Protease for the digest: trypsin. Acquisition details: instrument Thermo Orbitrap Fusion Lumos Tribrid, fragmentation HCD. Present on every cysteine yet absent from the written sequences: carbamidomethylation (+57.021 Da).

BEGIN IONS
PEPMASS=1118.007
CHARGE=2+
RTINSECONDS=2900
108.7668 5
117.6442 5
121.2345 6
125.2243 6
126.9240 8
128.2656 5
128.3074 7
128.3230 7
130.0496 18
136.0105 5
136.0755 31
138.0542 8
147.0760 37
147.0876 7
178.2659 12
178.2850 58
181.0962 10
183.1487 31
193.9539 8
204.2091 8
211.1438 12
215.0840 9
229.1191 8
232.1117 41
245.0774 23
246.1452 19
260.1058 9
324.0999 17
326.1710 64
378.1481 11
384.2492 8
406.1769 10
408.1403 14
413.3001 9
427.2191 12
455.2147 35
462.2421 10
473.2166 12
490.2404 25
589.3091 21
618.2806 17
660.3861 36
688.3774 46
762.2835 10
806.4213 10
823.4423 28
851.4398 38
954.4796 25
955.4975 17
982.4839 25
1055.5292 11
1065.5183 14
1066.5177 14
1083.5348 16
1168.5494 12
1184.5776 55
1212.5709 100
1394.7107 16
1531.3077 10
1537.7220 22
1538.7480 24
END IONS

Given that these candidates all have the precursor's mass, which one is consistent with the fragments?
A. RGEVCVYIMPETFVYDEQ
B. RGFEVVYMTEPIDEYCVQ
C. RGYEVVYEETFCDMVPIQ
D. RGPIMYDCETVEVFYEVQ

Result: B, RGFEVVYMTEPIDEYCVQ.

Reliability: 99%
Assignments:
  130.0496 y1-NH3
  136.0755 Imm-Y
  147.0760 y1
  229.1191 y2-NH3
  246.1452 y2
  326.1710 internal PID
  406.1769 y3
  408.1403 internal DEY
  455.2147 internal EPID
  462.2421 a4
  473.2166 b4-NH3
  490.2404 b4
  589.3091 b5
  618.2806 internal PIDEY
  660.3861 a6
  688.3774 b6
  823.4423 a7
  851.4398 b7
  954.4796 a8
  982.4839 b8
  1055.5292 a9
  1065.5183 b9-H2O
  1066.5177 b9-H2O iso1
  1083.5348 b9
  1184.5776 a10
  1212.5709 b10
  1537.7220 b13